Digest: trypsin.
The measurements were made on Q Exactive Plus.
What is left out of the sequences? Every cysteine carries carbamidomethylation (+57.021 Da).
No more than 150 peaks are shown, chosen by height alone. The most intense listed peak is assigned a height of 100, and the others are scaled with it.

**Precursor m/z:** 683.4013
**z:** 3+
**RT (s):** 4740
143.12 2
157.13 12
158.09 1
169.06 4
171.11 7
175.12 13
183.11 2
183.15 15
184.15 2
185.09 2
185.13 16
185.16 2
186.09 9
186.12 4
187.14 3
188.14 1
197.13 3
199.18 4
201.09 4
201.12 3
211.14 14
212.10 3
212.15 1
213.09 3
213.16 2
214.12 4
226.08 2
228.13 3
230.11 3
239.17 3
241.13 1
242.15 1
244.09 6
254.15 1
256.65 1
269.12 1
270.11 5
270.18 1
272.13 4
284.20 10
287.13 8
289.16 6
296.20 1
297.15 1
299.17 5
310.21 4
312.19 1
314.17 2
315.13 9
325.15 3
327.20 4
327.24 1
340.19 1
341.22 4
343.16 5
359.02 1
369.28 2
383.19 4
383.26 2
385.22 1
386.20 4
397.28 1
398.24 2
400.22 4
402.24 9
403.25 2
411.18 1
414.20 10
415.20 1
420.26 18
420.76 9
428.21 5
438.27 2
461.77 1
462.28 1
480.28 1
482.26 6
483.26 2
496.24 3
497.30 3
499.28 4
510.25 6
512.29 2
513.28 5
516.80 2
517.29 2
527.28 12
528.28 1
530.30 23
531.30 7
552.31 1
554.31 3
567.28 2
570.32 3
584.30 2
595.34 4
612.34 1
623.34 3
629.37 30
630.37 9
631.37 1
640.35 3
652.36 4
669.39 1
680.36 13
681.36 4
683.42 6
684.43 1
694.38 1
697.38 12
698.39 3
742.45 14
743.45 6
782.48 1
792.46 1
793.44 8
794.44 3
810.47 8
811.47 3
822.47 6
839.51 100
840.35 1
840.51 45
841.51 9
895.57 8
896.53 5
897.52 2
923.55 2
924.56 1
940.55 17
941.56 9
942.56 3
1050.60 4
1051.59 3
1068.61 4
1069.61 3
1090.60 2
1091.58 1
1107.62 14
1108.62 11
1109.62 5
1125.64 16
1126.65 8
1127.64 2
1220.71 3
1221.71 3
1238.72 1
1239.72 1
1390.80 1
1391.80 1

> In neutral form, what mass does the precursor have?
2047.182 Da, i.e. (m/z − 1.00728) × 3.

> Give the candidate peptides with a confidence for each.
IAENVLGLIGQTPLVQLNR
Match probability: 99%

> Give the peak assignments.
143.12 (internal LG-CO) | 157.13 (a2) | 158.09 (y1-NH3) | 171.11 (internal LG) | 175.12 (y1) | 183.15 (internal PL-CO) | 184.15 (internal PL-CO M+1) | 185.13 (b2) | 185.16 (internal VL-CO) | 186.09 (internal GQ) | 186.12 (internal NV-CO) | 201.09 (internal AE) | 211.14 (internal PL) | 212.10 (internal QT-H2O) | 212.15 (internal PL M+1) | 213.16 (internal VL) | 214.12 (internal NV) | 226.08 (internal EN-H2O) | 228.13 (internal VQ) | 230.11 (internal QT) | 242.15 (internal QL) | 244.09 (internal EN) | 269.12 (internal GQT-H2O) | 270.18 (internal VLG) | 272.13 (y2-NH3) | 284.20 (internal LGL) | 287.13 (internal GQT) | 289.16 (y2) | 299.17 (internal IGQ) | 310.21 (internal PLV) | 312.19 (internal TPL) | 314.17 (b3) | 315.13 (internal AEN) | 325.15 (internal ENV-H2O) | 327.20 (internal NVL) | 341.22 (internal LVQ) | 343.16 (internal ENV) | 383.26 (internal VLGL) | 385.22 (y3-NH3) | 397.28 (internal LGLI) | 400.22 (a4) | 402.24 (y3) | 403.25 (y3 M+1) | 411.18 (b4-NH3) | 414.20 (internal AENV) | 415.20 (internal AENV M+1) | 420.26 (y7²⁺) | 420.76 (y7²⁺ M+1) | 428.21 (b4) | 438.27 (internal PLVQ) | 461.77 (y8-H2O²⁺) | 462.28 (y8-H2O²⁺ M+1) | 499.28 (a5) | 510.25 (b5-NH3) | 512.29 (y4-H2O) | 513.28 (y4-NH3) | 527.28 (b5) | 528.28 (b5 M+1) | 530.30 (y4) | 531.30 (y4 M+1) | 554.31 (y10-H2O²⁺) | 612.34 (y5-NH3) | 623.34 (b6-NH3) | 629.37 (y5) | 630.37 (y5 M+1) | 631.37 (y5 M+2) | 669.39 (a7) | 680.36 (b7-NH3) | 681.36 (b7-NH3 M+1) | 697.38 (b7) | 698.39 (b7 M+1) | 742.45 (y6) | 743.45 (y6 M+1) | 782.48 (a8) | 792.46 (b8-H2O) | 793.44 (b8-NH3) | 794.44 (b8-NH3 M+1) | 810.47 (b8) | 811.47 (b8 M+1) | 822.47 (y7-NH3) | 839.51 (y7) | 840.51 (y7 M+1) | 841.51 (y7 M+2) | 923.55 (b9) | 924.56 (b9 M+1) | 940.55 (y8) | 941.56 (y8 M+1) | 942.56 (y8 M+2) | 1050.60 (y9-H2O) | 1068.61 (y9) | 1069.61 (y9 M+1) | 1107.62 (y10-H2O) | 1108.62 (y10-H2O M+1) | 1109.62 (y10-H2O M+2) | 1125.64 (y10) | 1126.65 (y10 M+1) | 1220.71 (y11-H2O) | 1221.71 (y11-H2O M+1) | 1238.72 (y11) | 1239.72 (y11 M+1) | 1390.80 (y13-H2O) | 1391.80 (y13-NH3)